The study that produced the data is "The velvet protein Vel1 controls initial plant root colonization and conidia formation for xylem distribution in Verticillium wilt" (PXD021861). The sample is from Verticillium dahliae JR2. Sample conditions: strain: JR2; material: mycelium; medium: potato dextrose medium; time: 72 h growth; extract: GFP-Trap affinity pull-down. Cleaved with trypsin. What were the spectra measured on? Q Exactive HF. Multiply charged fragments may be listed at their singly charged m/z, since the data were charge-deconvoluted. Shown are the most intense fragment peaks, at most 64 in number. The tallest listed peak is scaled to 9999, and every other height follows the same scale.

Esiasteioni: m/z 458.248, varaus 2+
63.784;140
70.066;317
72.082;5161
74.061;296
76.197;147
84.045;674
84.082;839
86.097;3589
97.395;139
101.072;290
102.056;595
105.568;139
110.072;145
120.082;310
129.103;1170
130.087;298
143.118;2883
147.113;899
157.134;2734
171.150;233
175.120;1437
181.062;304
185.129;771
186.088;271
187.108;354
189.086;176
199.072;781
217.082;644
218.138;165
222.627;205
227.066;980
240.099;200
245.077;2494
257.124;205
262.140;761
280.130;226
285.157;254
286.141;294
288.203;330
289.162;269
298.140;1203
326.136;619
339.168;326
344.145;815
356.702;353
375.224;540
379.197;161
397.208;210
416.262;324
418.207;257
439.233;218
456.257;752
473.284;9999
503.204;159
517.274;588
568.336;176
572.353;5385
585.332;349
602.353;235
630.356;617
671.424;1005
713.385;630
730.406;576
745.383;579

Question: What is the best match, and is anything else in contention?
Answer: EDVVGQLR
Match probability: 99%

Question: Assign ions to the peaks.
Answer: 175.120 y1+, 288.203 y2+, 416.262 y3+, 473.284 y4+, 572.353 y5+, 671.424 y6+, 245.077 b2+, 344.145 b3+, 456.257 y4-NH3+, 227.066 b2-H2O+, 326.136 b3-H2O+, 102.056 a1+, 217.082 a2+, 186.088 internal GQ, 285.157 internal VGQ, 72.082 imm V, 84.045 imm E-H2O, 86.097 imm L/I, 101.072 imm Q

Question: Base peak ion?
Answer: For m/z 473.284, the assignment is y4+: the last 4 residues (GQLR), charge 1+.

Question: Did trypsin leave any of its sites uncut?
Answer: Missed sites: 0.

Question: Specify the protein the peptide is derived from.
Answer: Eukaryotic translation initiation factor 3 subunit E (INT6, A0A2J8ET61), residues 111 to 118.

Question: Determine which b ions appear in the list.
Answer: b2 and b3.